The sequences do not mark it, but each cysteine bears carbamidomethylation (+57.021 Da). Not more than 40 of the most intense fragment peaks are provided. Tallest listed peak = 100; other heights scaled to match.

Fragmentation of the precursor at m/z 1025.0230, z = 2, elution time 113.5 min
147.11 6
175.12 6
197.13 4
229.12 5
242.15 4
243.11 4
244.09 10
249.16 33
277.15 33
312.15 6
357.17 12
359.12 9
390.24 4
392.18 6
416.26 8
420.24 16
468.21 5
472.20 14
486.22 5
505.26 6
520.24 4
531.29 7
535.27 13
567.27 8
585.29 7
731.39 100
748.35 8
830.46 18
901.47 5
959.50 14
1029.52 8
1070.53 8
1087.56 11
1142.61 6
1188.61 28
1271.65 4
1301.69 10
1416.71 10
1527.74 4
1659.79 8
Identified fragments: 147.11 = y1 +K, 420.24 = y4 +SSV, 535.27 = y5 +D, 731.39 = y7 +PV, 830.46 = y8 +V, 959.50 = y9 +E, 1087.56 = y10 +Q, 1188.61 = y11 +T, 1301.69 = y12 +L, 1416.71 = y13 +D, 1659.79 = y15 +DQ, 277.15 = b2 +LY, 390.24 = b3 +L, 505.26 = b4 +D, 748.35 = b6 +QD, 1070.53 = y10-NH3, 1527.74 = y14-NH3, 249.16 = a2, 197.13 = internal VP, 229.12 = internal LD, 244.09 = internal DQ, 312.15 = internal PVD, 357.17 = internal LDQ, 359.12 = internal DQD, 392.18 = internal YLD, 472.20 = internal LDQD, 486.22 = internal PVDSS, 520.24 = internal YLDQ, 585.29 = internal PVDSSV
Best candidate: LYLDQDLTQEVPVDSSVK
Confidence in the match: confident
PTMs: none | Theoretical neutral mass: 2048.0314 Da | Precursor error: +0.0 ppm | Matched intensity: 86% | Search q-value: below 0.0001 | Source protein: Isoleucine--tRNA ligase, cytoplasmic (IARS1, A0A671U5C9) | Species: Sparus aurata | Neutral mass: 2048.031 Da | Order taken from the database: L1-Y2, P12-V13, S15-V17

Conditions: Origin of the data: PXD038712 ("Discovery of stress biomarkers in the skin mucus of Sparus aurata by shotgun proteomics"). The specimen is from Sparus aurata. Sample conditions: material: skin mucus; treatment: hypoxia. The enzyme used for digestion was trypsin. The instrument used was Q Exactive.